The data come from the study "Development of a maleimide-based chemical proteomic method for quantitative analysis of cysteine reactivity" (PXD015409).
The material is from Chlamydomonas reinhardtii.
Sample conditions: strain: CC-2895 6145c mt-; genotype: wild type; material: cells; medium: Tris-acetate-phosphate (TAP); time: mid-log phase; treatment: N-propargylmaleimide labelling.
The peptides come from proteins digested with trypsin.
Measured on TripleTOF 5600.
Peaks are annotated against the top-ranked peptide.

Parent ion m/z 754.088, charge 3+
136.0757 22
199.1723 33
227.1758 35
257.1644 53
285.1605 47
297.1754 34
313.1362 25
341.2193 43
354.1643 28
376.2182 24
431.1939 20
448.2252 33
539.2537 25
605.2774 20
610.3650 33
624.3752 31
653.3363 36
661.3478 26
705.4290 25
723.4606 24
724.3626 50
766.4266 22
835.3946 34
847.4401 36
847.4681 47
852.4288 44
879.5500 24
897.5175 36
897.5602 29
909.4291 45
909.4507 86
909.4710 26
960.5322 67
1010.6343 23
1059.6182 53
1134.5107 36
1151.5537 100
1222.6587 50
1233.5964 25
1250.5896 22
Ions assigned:
1151.5537,y12
909.4507,y9
960.5322,y20++
724.3626,y7
852.4288,y8
341.2193,b3
653.3363,y6
1134.5107,y12-NH3
227.1758,b2
835.3946,y8-NH3
624.3752,b6-H2O
897.5602,b9
539.2537,y11-NH3++
1233.5964,y13-NH3
879.5500,b9-H2O
376.2182,y4
1010.6343,b10
136.0757,imm. Y
1250.5896,y13
Proposed peptide: IINITSVVGIVGNAGQANYSAAK, probability 90%
Molecular formula: C99H166N28O32 | Cleavages seen: 10 of 22 | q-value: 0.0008 | Protein: 3-oxoacyl-[acyl-carrier-protein] reductase (CHLRE_03g172000v5, Q84X75) | Taxon: Chlamydomonas reinhardtii | Neutral mass: 2259.242 Da | Stretches of unproven order: I4-G9, G12-A14, N18-Y19, S20-K23